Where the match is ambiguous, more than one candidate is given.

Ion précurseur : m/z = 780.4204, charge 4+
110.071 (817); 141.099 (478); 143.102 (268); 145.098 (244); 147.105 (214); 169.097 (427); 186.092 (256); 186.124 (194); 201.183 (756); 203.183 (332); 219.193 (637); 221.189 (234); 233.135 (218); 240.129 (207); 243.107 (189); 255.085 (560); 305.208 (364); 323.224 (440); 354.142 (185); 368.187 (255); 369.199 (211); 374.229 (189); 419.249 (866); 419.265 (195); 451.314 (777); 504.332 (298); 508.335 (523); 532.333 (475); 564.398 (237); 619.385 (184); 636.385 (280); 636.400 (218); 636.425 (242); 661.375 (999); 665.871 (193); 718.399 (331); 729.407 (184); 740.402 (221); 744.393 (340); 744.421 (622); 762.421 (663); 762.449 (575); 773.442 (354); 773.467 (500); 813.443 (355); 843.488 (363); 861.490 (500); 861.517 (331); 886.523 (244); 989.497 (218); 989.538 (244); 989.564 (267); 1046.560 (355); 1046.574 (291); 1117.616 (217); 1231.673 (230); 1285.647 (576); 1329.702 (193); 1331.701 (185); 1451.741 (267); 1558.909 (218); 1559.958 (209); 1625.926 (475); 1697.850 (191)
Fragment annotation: 451.314 (y1), 508.335 (y2), 636.400 (y3), 773.467 (y4), 886.523 (y5), 729.407 (y10++), 1625.926 (y12), 813.443 (y12++), 419.249 (b1), 532.333 (b2), 661.375 (b3), 762.421 (b4), 861.490 (b5), 989.564 (b6), 1046.574 (b7), 1117.616 (b8), 1231.673 (b9), 1285.647 (y21-NH3++), 744.421 (b4-H2O), 843.488 (b5-H2O), 504.332 (a2), 169.097 (PA internal), 243.107 (GAN internal), 368.187 (PAAQ internal), 110.071 (Imm-H), 305.208 (tag ion)
First choice: [+304.2054]-NIETVQGANVYPAAQQMLIHQGK[+304.2054] (almost certain, 99%)
Mods: an iTRAQ 8-plex tag on the N-terminus and an iTRAQ 8-plex tag on K23 | Calculated mass: 3117.6855 Da | Backbone bonds with an ion: 16 of 22 | Observed mass: 3117.652 Da

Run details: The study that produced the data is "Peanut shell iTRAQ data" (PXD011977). Species: Arachis hypogaea. Sample conditions: run type: fraction series; material: shell; extract: high-pH reversed-phase peptide fraction; itraq channels: mixed treatment conditions. Proteolysis was carried out with trypsin. Mass spectrometer used: TripleTOF 5600.